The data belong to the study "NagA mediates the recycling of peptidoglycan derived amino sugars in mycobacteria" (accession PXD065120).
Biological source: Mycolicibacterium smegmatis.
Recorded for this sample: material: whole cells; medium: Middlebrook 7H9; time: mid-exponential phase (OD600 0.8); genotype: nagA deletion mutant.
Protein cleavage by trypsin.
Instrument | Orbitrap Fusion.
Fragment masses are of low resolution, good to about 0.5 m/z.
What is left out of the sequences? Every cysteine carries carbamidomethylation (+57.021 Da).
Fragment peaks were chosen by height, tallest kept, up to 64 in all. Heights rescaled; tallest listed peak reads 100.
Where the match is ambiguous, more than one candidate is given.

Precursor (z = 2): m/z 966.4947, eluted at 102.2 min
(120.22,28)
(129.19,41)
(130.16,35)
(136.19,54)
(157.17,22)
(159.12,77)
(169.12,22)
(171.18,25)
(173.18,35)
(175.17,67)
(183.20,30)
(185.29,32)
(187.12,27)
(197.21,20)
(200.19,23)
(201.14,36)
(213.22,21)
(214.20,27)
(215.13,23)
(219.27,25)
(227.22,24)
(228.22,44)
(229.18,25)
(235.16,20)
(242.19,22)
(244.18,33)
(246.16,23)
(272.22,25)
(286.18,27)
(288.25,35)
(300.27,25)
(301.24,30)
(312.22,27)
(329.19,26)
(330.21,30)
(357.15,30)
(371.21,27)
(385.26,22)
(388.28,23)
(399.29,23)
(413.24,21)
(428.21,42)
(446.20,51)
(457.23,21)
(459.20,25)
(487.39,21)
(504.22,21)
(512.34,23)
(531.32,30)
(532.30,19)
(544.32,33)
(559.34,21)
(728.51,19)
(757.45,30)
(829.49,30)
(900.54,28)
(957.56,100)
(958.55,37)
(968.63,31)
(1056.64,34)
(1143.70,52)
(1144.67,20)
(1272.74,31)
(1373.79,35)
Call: DSWGITESVGATALGVAAAR, 0.99
Protein's organism: Mycolicibacterium smegmatis
Precursor neutral mass: 1930.975 Da
Order not fixed by the main ion series: D1-G4, V9-G10, A13-L14
Labelled peaks:
y1-H2O: 157.17
immonium W: 159.12
y1: 175.17
y2-H2O: 228.22
y2: 246.16
y3-NH3: 300.27
b3-H2O or y4-NH3: 371.21
y4: 388.28
b4-H2O: 428.21
b4: 446.20
y5: 487.39
a5: 531.32
y6: 544.32
b5: 559.34
y8: 728.51
y9: 829.49
y10: 900.54
y12: 1056.64
y13: 1143.70
y13 M+1: 1144.67
y14: 1272.74
y15: 1373.79